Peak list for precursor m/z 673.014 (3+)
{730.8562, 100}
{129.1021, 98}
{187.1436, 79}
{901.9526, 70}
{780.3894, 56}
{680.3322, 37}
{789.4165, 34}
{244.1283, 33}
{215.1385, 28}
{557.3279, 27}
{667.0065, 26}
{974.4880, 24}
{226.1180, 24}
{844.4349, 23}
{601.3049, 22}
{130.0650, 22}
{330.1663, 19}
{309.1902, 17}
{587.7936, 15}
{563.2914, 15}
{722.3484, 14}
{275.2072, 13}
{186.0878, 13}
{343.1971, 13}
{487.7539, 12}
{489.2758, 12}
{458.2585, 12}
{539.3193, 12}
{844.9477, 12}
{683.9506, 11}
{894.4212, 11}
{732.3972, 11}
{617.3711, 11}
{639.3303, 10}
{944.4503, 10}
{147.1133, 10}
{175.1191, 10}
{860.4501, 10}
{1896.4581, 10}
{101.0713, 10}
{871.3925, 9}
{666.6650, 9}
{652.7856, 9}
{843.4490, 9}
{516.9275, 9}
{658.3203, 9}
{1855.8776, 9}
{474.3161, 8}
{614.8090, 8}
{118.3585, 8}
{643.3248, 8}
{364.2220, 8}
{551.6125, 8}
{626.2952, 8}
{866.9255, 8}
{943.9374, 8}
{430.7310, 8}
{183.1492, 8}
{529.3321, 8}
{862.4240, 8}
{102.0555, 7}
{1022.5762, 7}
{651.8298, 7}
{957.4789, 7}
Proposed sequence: TLDKVTGQAENAGDKVQSR [confident, 99%]
Mods: none; Chemical formula: C82H141N27O32; Calculated mass: 2016.0236 Da; Bonds covered: 15 of 18; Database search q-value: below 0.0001; Source protein: Uncharacterized protein (AXG93_1478s1080, A0A176VNK7); Position in protein: 176-194; Species: Marchantia polymorpha; Measured neutral mass: 2016.020 Da; Residues the ladder does not order: A9-E10, V16-S18
Fragment annotation:
{730.8562, 100} = y14^2
{129.1021, 98} = ?
{187.1436, 79} = a2
{901.9526, 70} = y17^2
{780.3894, 56} = y15^2
{680.3322, 37} = y13^2
{789.4165, 34} = y7
{244.1283, 33} = int(DK)
{215.1385, 28} = b2
{557.3279, 27} = b5
{667.0065, 26} = prec-18^3
{974.4880, 24} = y9
{226.1180, 24} = ?
{844.4349, 23} = y16^2
{601.3049, 22} = ?
{130.0650, 22} = ?
{330.1663, 19} = b3
{309.1902, 17} = y5^2
{587.7936, 15} = y11^2
{563.2914, 15} = y16^3
{722.3484, 14} = y14-17^2
{275.2072, 13} = ?
{186.0878, 13} = int(GQ)
{343.1971, 13} = int(DKV)
{487.7539, 12} = y9^2
{489.2758, 12} = y4
{458.2585, 12} = b4
{539.3193, 12} = b5-18
{844.9477, 12} = ?
{683.9506, 11} = ?
{894.4212, 11} = ?
{732.3972, 11} = y6
{617.3711, 11} = y5
{639.3303, 10} = y18^3
{944.4503, 10} = ?
{147.1133, 10} = ?
{175.1191, 10} = y1
{860.4501, 10} = y8
{1896.4581, 10} = ?
{101.0713, 10} = immonium Q
{871.3925, 9} = ?
{666.6650, 9} = ?
{652.7856, 9} = ?
{843.4490, 9} = b8
{516.9275, 9} = ?
{658.3203, 9} = ?
{1855.8776, 9} = ?
{474.3161, 8} = ?
{614.8090, 8} = b12^2
{118.3585, 8} = ?
{643.3248, 8} = b13^2
{364.2220, 8} = ?
{551.6125, 8} = ?
{626.2952, 8} = ?
{866.9255, 8} = ?
{943.9374, 8} = ?
{430.7310, 8} = y8^2
{183.1492, 8} = ?
{529.3321, 8} = a5
{862.4240, 8} = ?
{102.0555, 7} = immonium E
{1022.5762, 7} = ?
{651.8298, 7} = y12^2
{957.4789, 7} = y9-17

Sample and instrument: Taxonomy: Marchantia polymorpha. Sample conditions: run type: fraction series; material: thallus with rhizoids; pooled conditions: Tak-1, Tak-2, Mpfer-1, Mpmri-1; extract: strong cation exchange fractionation; fraction: SCX fraction 8. Digested with trypsin. The mass spectrometer used was Q Exactive Plus, with HCD as the fragmentation method.